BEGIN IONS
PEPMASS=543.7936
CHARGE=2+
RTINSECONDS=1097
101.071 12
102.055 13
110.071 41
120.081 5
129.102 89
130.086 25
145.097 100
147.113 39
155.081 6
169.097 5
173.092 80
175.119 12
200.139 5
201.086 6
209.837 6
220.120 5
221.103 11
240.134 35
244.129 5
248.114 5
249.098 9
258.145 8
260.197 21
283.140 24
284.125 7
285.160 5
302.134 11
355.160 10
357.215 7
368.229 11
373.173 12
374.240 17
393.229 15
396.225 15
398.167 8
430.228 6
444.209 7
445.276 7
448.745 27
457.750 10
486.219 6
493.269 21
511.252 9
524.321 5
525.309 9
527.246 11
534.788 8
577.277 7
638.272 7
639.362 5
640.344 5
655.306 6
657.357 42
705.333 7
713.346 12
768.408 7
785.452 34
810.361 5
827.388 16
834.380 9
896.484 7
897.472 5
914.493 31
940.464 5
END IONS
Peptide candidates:
#1 TAEKDPANLK (confidence 0.99)
Modifications: none; Chemical formula: C46H79N13O17; Bonds covered: 8 of 9; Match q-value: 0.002; Precursor neutral mass: 1085.573 Da; Specificity: one end was not made by the enzyme
Matched peaks: 147.11 y(1) | 260.20 y(2) | 374.24 y(3) | 445.28 y(4) | 657.36 y(6) | 785.45 y(7) | 393.23 y(7)++ | 914.49 y(8) | 457.75 y(8)++ | 493.27 y(9)++ | 173.09 b(2) | 302.13 b(3) | 430.23 b(4) | 713.35 b(7) | 827.39 b(8) | 940.46 b(9) | 129.10 y(1)-H2O | 130.09 y(1)-NH3 | 357.22 y(3)-NH3 | 896.48 y(8)-H2O | 897.47 y(8)-NH3 | 448.75 y(8)-H2O++ | 155.08 b(2)-H2O | 284.13 b(3)-H2O | 527.25 b(5)-H2O | 810.36 b(8)-NH3 | 145.10 a(2) | 534.79 precursor-H2O++ | 169.10 int. PA | 201.09 int. AE | 240.13 int. EK-H2O | 244.13 int. KD | 258.15 int. EK | 283.14 int. PAN | 355.16 int. EKD-H2O | 373.17 int. EKD | 396.23 int. PANL | 398.17 int. DPAN | 444.21 int. AEKD | 102.06 Imm-E

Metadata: Proteins were proteolysed with trypsin. Run on Q Exactive HF.